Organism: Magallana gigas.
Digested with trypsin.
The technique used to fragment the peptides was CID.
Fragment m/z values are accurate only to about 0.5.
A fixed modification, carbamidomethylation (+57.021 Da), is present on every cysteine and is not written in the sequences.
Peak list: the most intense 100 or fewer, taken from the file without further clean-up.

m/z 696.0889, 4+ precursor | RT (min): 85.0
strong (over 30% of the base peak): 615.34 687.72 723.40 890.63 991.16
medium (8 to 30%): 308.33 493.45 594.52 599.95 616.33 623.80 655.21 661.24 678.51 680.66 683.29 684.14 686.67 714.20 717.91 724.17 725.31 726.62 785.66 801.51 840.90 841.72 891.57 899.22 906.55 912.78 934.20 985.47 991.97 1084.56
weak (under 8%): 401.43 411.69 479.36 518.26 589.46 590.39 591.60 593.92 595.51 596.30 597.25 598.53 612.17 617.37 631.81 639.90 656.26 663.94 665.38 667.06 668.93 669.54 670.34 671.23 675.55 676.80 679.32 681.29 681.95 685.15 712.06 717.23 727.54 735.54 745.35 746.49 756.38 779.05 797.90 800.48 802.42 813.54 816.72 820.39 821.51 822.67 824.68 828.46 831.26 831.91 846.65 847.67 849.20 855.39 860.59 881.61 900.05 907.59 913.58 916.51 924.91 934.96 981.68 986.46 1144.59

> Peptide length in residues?
24 residues long.

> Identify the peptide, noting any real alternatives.
CLHSVGAPYPLKEPMVSNWPCNPK
Probability: 0.99

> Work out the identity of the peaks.
* 308.33 = y5++
* 493.45 = b9++
* 518.26 = y4
* 599.95 = y15+++
* 615.34 = y5
* 616.33 = y5 M+1
* 661.24 = b18+++
* 686.67 = y17+++
* 717.91 = b13-H2O++
* 723.40 = b19+++
* 725.31 = b7
* 801.51 = y6
* 802.42 = y6 M+1
* 840.90 = b15++
* 890.63 = b16++
* 899.22 = y15++
* 934.20 = b17++
* 985.47 = b9
* 986.46 = b9 M+1
* 991.16 = b18++

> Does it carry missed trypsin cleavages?
1 skipped, after K12.

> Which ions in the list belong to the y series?
y4, y5, y6, y15 and y17.

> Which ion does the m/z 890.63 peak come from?
m/z 890.63 represents b16++, namely the first 16 residues (CLHSVGAPYPLKEPMV), charge 2+.

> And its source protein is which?
phosphoenolpyruvate carboxykinase (GTP) (A0A8W8KGD5), residues 228 to 251 (shared; other genes: 3).